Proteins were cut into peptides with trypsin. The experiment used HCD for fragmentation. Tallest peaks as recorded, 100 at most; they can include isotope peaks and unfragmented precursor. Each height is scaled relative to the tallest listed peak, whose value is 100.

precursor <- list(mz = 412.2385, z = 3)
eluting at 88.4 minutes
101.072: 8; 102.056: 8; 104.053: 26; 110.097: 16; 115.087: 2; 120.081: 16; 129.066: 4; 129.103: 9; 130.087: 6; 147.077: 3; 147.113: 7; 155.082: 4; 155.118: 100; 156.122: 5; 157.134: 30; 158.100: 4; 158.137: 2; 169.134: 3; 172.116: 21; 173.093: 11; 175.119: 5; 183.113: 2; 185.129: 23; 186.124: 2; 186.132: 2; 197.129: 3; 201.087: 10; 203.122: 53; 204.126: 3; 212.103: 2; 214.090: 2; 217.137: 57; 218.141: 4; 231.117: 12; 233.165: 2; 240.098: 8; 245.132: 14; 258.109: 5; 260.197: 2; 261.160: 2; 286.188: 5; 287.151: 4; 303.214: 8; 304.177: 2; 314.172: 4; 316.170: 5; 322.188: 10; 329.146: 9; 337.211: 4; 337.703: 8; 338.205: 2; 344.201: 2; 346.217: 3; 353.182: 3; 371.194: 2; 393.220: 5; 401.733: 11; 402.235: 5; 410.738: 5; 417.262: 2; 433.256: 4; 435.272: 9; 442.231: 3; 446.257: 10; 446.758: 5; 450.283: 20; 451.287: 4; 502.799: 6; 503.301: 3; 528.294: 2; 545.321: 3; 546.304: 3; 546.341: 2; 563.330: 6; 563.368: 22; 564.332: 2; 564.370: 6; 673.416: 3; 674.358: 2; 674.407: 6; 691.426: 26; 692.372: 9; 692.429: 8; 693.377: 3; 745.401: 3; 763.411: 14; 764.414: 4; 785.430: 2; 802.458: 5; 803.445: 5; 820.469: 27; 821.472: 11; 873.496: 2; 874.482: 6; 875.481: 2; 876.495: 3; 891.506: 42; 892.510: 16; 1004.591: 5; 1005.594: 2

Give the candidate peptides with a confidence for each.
{"VMLAEQLFRK": "99%"}

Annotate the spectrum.
  147.113 y1
  303.214 y2
  450.283 y3
  563.368 y4
  691.426 y5
  346.217 y5++
  820.469 y6
  891.506 y7
  446.257 y7++
  1004.591 y8
  502.799 y8++
  231.117 b2
  344.201 b3
  785.430 b7
  129.103 y1-H2O
  130.087 y1-NH3
  286.188 y2-NH3
  433.256 y3-NH3
  546.341 y4-NH3
  337.703 y5-NH3++
  802.458 y6-H2O
  803.445 y6-NH3
  401.733 y6-H2O++
  873.496 y7-H2O
  874.482 y7-NH3
  203.122 a2
  157.134 int LA-CO
  173.093 int AE-CO
  185.129 int LA
  201.087 int AE
  217.137 int ML-CO
  233.165 int LF-CO
  240.098 int EQ-H2O
  245.132 int ML
  258.109 int EQ
  261.160 int LF
  304.177 int FR
  314.172 int LAE
  316.170 int MLA
  329.146 int AEQ
  353.182 int EQL-H2O
  371.194 int EQL
  417.262 int LFR
  442.231 int LAEQ
  545.321 int QLFR
  101.072 Imm-Q
  102.056 Imm-E
  104.053 Imm-M
  120.081 Imm-F
  158.137 int LA-CO isotope
  186.132 int LA isotope
  204.126 a2 isotope
  218.141 int ML-CO isotope
  338.205 y5-NH3++ isotope
  402.235 y6-H2O++ isotope
  446.758 y7++ isotope
  451.287 y3 isotope
  503.301 y8++ isotope
  564.370 y4 isotope
  692.429 y5 isotope
  821.472 y6 isotope
  875.481 y7-NH3 isotope
  892.510 y7 isotope
  1005.594 y8 isotope